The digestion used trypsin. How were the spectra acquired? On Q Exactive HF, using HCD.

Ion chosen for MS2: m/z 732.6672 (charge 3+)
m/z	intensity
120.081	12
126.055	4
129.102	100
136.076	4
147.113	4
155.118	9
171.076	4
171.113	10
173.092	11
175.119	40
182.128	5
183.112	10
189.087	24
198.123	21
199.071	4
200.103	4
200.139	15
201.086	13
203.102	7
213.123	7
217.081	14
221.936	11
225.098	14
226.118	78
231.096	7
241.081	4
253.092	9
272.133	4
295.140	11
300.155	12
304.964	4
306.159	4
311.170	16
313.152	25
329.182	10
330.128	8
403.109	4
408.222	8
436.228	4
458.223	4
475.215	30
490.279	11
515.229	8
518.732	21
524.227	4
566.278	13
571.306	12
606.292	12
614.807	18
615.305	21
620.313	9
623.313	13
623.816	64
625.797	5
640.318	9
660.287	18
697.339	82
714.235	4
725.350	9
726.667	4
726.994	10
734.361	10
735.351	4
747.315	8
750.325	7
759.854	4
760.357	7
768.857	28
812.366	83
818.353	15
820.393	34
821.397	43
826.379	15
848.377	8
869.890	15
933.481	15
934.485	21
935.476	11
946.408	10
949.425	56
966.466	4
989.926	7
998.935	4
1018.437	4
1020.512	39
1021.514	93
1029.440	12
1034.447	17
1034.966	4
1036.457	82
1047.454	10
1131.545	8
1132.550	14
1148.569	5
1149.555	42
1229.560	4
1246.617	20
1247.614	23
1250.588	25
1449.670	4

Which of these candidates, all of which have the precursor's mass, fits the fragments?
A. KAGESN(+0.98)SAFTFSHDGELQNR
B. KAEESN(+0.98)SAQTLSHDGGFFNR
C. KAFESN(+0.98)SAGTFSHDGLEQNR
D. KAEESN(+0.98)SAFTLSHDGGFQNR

Candidate B: KAEESN(+0.98)SAQTLSHDGGFFNR. How many b and y ions does each candidate match? 4 for A, 28 for B, 5 for C and 15 for D.

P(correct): 99%
Matched peaks:
  812.366 y7
  697.339 y6
  1036.457 y9
  949.425 y8
  175.119 y1
  475.215 y8++
  768.857 y14++
  1250.588 y11
  189.087 int(ES-CO)
  518.732 y9++
  660.287 b6
  1034.447 y19++
  311.170 b3-H2O
  826.379 y15++
  818.353 b8
  869.890 y16++
  200.139 b2
  225.098 int(SH)
  217.081 int(ES)
  566.278 y4-NH3
  201.086 int(AE)
  1029.440 b10-H2O
  120.081 Imm-F
  173.092 int(AE-CO)
  329.182 b3
  183.112 b2-NH3
  726.994 precursor-NH3+++
  1047.454 b10
  946.408 b9
  253.092 int(HD)
  640.318 y5
  725.350 y13++
  330.128 int(AEE)
  747.315 b7
  515.229 b10-H2O++
  989.926 y18-H2O++
  750.325 b14++
  760.357 y14-NH3++
  182.128 b2-H2O
  625.797 y11++
  998.935 y18++
  200.103 int(AQ)
  759.854 y14-H2O++
  726.667 precursor-H2O+++
  524.227 b10++
  1018.437 y9-H2O
  272.133 y2-NH3
  458.223 b4
  1449.670 y13
  1229.560 b12-H2O
  436.228 y3
  199.071 int(ES-H2O)